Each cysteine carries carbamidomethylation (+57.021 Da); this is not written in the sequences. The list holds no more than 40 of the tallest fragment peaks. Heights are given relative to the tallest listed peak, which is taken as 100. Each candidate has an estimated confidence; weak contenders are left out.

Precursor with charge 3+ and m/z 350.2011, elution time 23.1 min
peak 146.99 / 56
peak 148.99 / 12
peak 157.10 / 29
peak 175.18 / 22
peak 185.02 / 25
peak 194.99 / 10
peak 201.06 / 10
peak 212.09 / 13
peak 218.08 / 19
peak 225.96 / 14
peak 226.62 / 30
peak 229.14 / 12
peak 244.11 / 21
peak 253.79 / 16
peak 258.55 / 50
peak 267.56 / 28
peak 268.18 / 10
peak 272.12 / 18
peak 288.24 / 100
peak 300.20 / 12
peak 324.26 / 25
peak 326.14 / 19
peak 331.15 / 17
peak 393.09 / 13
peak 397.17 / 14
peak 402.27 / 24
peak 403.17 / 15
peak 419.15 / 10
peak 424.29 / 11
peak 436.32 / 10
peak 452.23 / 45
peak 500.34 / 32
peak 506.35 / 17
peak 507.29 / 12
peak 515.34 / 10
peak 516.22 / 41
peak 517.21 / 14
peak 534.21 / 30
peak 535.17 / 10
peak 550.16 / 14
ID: PNNAHLALAK
Confidence: 99%
Formula: C46H77N15O13
Precursor mass error: -1.0 ppm
Backbone bonds with an ion: 8 of 9
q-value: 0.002
From protein: NAD-dependent protein deacetylase (cobB, D6GSE4)
Residues: 82-91
Species: Filifactor alocis
Order not shown by the fragments: P1-N2
Peak identities: 146.99 -> y1 +K, 218.08 -> y2 +A, 331.15 -> y3 +L, 402.27 -> y4 +A, 515.34 -> y5 +L, 419.15 -> y8(2+) +NAH, 212.09 -> b2 +PN, 326.14 -> b3 +N, 397.17 -> b4 +A, 534.21 -> b5 +H, 267.56 -> b5(2+), 324.26 -> b6(2+) +L, 452.23 -> b9(2+) +ALA, 201.06 -> y2-NH3, 516.22 -> b5-H2O, 258.55 -> y5(2+) or b5-H2O(2+), 517.21 -> b5-H2O iso1, 535.17 -> b5 iso1

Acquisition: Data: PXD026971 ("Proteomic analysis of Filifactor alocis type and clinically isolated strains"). Origin (species): Filifactor alocis. The protease here was trypsin. These are HCD spectra acquired on Orbitrap Fusion. Expect fragment mass errors of up to 0.5 m/z.